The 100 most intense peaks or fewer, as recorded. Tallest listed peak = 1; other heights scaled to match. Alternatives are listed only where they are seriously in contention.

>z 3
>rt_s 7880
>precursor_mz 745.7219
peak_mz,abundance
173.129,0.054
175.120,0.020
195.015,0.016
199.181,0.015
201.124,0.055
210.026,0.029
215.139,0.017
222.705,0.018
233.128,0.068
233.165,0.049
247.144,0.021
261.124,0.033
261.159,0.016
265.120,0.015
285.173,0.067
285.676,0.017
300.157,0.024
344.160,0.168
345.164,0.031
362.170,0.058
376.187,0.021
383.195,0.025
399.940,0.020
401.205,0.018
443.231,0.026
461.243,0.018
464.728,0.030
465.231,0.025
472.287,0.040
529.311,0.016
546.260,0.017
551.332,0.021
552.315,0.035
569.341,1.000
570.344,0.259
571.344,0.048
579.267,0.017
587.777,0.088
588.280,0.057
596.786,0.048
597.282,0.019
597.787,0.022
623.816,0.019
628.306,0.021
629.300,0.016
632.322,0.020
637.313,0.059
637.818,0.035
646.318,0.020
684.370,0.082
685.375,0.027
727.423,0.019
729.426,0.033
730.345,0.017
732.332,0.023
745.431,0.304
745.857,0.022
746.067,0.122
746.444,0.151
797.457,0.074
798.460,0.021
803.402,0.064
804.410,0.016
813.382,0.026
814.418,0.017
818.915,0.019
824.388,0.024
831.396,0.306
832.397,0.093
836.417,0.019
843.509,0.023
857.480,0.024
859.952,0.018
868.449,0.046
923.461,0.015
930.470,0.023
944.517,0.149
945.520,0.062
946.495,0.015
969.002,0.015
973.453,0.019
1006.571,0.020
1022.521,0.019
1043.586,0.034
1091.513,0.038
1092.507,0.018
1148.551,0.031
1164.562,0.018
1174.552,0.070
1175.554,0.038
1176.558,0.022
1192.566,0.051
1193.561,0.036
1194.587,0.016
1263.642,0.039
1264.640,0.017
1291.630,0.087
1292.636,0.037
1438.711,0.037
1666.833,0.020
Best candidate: TTDNRGSVPYTVFIDPPLSR, probability 0.99
Molecular formula: C99H155N27O32; Monoisotopic mass: 2234.1331 Da; Mass error: +4.8 ppm; Matched intensity: 75%; Bonds covered: 11 of 19; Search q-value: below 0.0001; Observed mass: 2234.144 Da
Matched peaks: int(TV-CO) = 173.129, y1 = 175.120, int(TV) = 201.124, int(PY-CO) = 233.128, int(FI-CO) = 233.165, int(VF) = 247.144, int(PY) = 261.124, int(FI) = 261.159, int(YT) = 265.120, y5^2 = 285.173, y5^2 iso1 = 285.676, int(PYT-H2O) = 344.160, int(PYT-H2O) iso1 = 345.164, int(PYT) = 362.170, int(FID) = 376.187, int(VPYT) = 461.243, b9^2 = 464.728, b9^2 iso1 = 465.231, y4 = 472.287, b10^2 = 546.260, y5-H2O = 551.332, y5-NH3 = 552.315, y5 = 569.341, y5 iso1 = 570.344, y5 iso2 = 571.344, b11-H2O^2 = 587.777, b11-H2O^2 iso1 = 588.280, b11^2 = 596.786, b11^2 iso1 = 597.282, b11^2 iso2 = 597.787, b12-H2O^2 = 637.313, b12-H2O^2 iso1 = 637.818, b12^2 = 646.318, y6 = 684.370, y6 iso1 = 685.375, b7 = 732.332, y7 = 797.457, y7 iso1 = 798.460, a8 = 803.402, a8 iso1 = 804.410, b8-H2O = 813.382, b8 = 831.396, b8 iso1 = 832.397, y8 = 944.517, y8 iso1 = 945.520, b19-NH3^2 = 1022.521, y9 = 1043.586, b10 = 1091.513, b10 iso1 = 1092.507, a11 = 1164.562, b11-H2O = 1174.552, b11-H2O iso1 = 1175.554, b11-H2O iso2 = 1176.558, b11 = 1192.566, b11 iso1 = 1193.561, a12 = 1263.642, a12 iso1 = 1264.640, b12 = 1291.630, b12 iso1 = 1292.636, b13 = 1438.711, b15 = 1666.833

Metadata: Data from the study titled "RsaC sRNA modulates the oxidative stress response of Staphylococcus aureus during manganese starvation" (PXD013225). Organism of origin: Staphylococcus aureus. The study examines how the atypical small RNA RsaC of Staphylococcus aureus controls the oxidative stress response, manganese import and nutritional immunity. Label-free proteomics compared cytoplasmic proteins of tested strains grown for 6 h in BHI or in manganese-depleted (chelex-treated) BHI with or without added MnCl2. Recorded for this sample: material: cytoplasmic proteins; method: label-free nanoLC-MS/MS. Protease for the digest: trypsin.